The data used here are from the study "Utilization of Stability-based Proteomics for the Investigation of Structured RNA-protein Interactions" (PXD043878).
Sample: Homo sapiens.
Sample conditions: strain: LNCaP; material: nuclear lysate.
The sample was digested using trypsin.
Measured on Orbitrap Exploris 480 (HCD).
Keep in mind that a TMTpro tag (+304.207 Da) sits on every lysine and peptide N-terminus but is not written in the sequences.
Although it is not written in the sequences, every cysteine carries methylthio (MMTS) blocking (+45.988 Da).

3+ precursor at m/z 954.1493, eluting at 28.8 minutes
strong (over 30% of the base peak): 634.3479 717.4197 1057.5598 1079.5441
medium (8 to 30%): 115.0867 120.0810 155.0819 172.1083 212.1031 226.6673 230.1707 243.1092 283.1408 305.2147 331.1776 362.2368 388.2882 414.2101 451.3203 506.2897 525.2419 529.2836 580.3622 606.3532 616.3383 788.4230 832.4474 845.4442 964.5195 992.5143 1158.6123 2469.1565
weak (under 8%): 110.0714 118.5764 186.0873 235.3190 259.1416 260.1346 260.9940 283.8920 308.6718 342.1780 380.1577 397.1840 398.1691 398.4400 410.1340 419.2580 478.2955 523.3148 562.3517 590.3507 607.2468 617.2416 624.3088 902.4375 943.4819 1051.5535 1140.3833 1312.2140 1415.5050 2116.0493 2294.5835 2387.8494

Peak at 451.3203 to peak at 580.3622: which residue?
Taking the difference yields 129.0419, in agreement with glutamate (E), residue mass 129.0426.

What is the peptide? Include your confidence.
GGSQPGGFSPGQNQVTPQDHEK - 99%

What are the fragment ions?
110.07 immonium H; 120.08 immonium F; 155.08 internal PG; 186.09 internal GQ; 212.10 internal PGG; 243.11 internal QN; 283.14 internal QPG; 305.21 whole tag; 342.18 internal NQV; 362.24 b1; 397.18 internal PGQN; 419.26 b2; 451.32 y1; 478.30 a3; 506.29 b3; 525.24 internal PGQNQ; 529.28 y6^2; 562.35 y2-H2O; 580.36 y2; 606.35 a4; 607.25 internal PQDHE; 616.34 b4-H2O; 624.31 internal PGQNQV; 634.35 b4; 717.42 y3; 788.42 b6; 832.45 y4; 845.44 b7; 943.48 y5-NH3; 964.52 a8; 992.51 b8; 1051.55 a9; 1057.56 y6; 1079.54 b9; 1158.61 y7

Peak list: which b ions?
b1, b2, b3, b4, b6, b7, b8 and b9.

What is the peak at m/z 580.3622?
The signal at m/z 580.3622 corresponds to y2, namely the last 2 residues (EK), charge 1+.

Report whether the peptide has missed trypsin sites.
Zero missed sites.